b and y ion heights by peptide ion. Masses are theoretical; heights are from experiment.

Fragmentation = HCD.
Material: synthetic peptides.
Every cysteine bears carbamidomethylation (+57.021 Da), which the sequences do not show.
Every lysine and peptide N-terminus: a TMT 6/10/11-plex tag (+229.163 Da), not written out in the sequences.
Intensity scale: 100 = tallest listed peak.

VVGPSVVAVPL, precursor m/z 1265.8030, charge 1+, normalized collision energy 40
229.155 5 y2
329.239 100 b1
428.307 49 b2
485.328 27 b3
582.381 2 b4
669.413 24 b5
768.482 16 b6
867.550 11 b7
938.587 2 b8

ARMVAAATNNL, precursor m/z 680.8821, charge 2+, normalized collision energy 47
132.102 24 y1
246.145 13 y2
301.207 37 b1
379.731 100 b5 2+
450.768 96 b7 2+
457.308 52 b2
501.292 46 b8 2+
530.782 7 y10 2+
558.313 41 b9 2+
588.349 22 b3
687.417 22 b4
758.454 72 b5
829.492 96 b6
900.529 39 b7
1001.576 15 b8
1115.619 15 b9

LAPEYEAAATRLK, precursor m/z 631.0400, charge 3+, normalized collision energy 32
323.234 2 y3 2+
343.254 47 b1
376.276 31 y1
414.291 63 b2
480.314 69 y7 2+
489.360 27 y2
544.835 3 y8 2+
626.367 52 y9 2+
640.387 36 b4
690.888 4 y10 2+
701.880 19 b11 2+
739.414 100 y11 2+
758.422 10 b12 2+
774.933 68 y12 2+
803.450 12 b5
817.546 3 y5
888.583 4 y6
932.493 20 b6
1003.530 4 b7

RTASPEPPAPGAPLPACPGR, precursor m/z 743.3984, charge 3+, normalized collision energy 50
165.100 2 y3 2+
175.119 36 y1
193.639 6 b1 2+
232.140 3 y2
244.163 7 b2 2+
279.682 7 b3 2+
323.198 12 b4 2+
329.193 48 y3
371.724 14 b5 2+
386.271 26 b1
436.245 55 b6 2+
484.772 82 b7 2+
487.319 8 b2
489.224 22 y4
533.298 11 b8 2+
558.356 12 b3
560.261 22 y5
568.817 4 b9 2+
645.388 24 b4
657.314 100 y6
681.372 1 b12 2+
742.441 6 b5
770.398 14 y7
867.451 54 y8
870.486 2 b16 2+
871.484 57 b6
938.488 8 y9
968.536 2 b7
995.509 18 y10
1065.589 3 b8
1092.562 29 y11
1136.626 3 b9
1163.599 6 y12
1260.652 6 y13

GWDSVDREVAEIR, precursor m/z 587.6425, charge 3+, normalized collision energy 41
175.119 58 y1
287.192 11 b1
288.203 100 y2
417.246 4 y3
436.751 26 y7 2+
473.271 9 b2
488.283 15 y4
494.265 1 y8 2+
523.267 9 b7 2+
587.315 44 y10 2+
588.298 68 b3
637.322 14 b9 2+
644.828 3 y11 2+
672.841 24 b10 2+
675.330 32 b4
716.394 20 y6
737.362 41 b11 2+
737.868 18 y12 2+
774.398 8 b5
793.904 8 b12 2+
889.425 16 b6

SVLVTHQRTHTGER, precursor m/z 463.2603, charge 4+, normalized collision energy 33
175.119 38 y1
317.202 7 b1
361.183 7 y3
374.523 29 y9 3+
408.206 19 y10 3+
416.271 74 b2
428.723 7 y7 2+
441.229 4 y11 3+
462.231 19 y4
463.604 16 b10 3+
492.752 48 y8 2+
529.355 100 b3
559.307 3 b13 3+
561.282 71 y9 2+
599.290 4 y5
611.805 96 y10 2+
628.423 30 b4
661.340 22 y11 2+
700.337 6 y6
717.882 6 y12 2+
729.471 9 b5

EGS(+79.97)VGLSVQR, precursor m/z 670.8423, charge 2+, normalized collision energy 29
175.119 100 y1
303.178 26 y2
359.213 47 b1
402.246 23 y3
416.234 19 b2
489.278 45 y4
491.740 4 y9 2+
583.233 5 b3
602.362 21 y5
659.383 63 y6
739.323 12 b5
758.452 76 y7
852.407 20 b6
982.472 5 y9
1038.507 3 b8
1166.566 11 b9

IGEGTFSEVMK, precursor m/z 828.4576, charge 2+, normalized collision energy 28
343.254 100 b1
376.276 73 y1
400.276 19 b2
507.316 56 y2
529.318 83 b3
586.340 16 b4
606.385 48 y3
687.387 26 b5
735.427 15 y4
822.459 41 y5
834.456 22 b6
921.488 11 b7
969.528 23 y6
1050.531 35 b8
1070.575 9 y7
1127.597 46 y8
1149.599 30 b9
1280.639 24 b10
1313.661 65 y10

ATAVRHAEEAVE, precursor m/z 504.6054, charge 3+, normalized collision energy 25
148.060 27 y1
247.129 9 y2
468.782 1 b7 2+
533.304 3 b8 2+
597.825 13 b9 2+
633.344 100 b10 2+
682.878 61 b11 2+

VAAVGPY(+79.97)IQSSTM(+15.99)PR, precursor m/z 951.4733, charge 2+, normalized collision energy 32
175.119 4 y1
272.172 24 y2
329.239 63 b1
400.276 58 b2
419.207 3 y3
471.313 95 b3
520.255 3 y4
570.381 100 b4
607.287 4 y5
627.403 34 b5
638.276 3 y10 2+
666.786 3 y11 2+
694.319 5 y6
822.377 4 y7
935.461 2 y8
967.485 3 b7
1080.569 4 b8
1208.628 4 b9
1275.544 7 y10
1332.565 22 y11
1431.634 6 y12
1502.671 5 y13
1573.708 6 y14

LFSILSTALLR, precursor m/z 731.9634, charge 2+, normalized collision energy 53
175.119 83 y1
288.203 9 y2
343.254 67 b1
401.287 3 y3
472.324 6 y4
490.323 43 b2
573.372 3 y5
577.355 100 b3
660.404 5 y6
690.439 49 b4
773.488 5 y7
803.523 13 b5
890.555 7 b6
973.604 4 y9

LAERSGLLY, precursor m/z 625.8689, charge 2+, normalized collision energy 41
182.081 58 y1
295.165 38 y2
343.254 65 b1
350.221 42 b4 2+
393.737 8 b5 2+
408.249 27 y3
414.291 73 b2
422.248 35 b6 2+
478.790 58 b7 2+
535.332 35 b8 2+
543.334 92 b3
708.404 77 y6
837.446 15 y7
843.489 19 b6
908.484 100 y8
956.573 27 b7

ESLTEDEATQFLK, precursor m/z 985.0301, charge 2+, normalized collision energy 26
359.213 45 b1
376.276 87 y1
446.245 29 b2
489.360 37 y2
559.329 38 b3
636.428 39 y3
660.377 25 b4
764.487 20 y4
789.419 35 b5
805.927 2 y12 2+
865.534 28 y5
904.446 100 b6
936.572 33 y6
1033.489 35 b7
1065.614 76 y7
1104.526 29 b8
1180.641 32 y8
1205.573 18 b9
1309.684 20 y9
1333.632 24 b10
1410.731 32 y10
1480.700 25 b11
1523.815 11 y11
1593.785 27 b12
1610.848 23 y12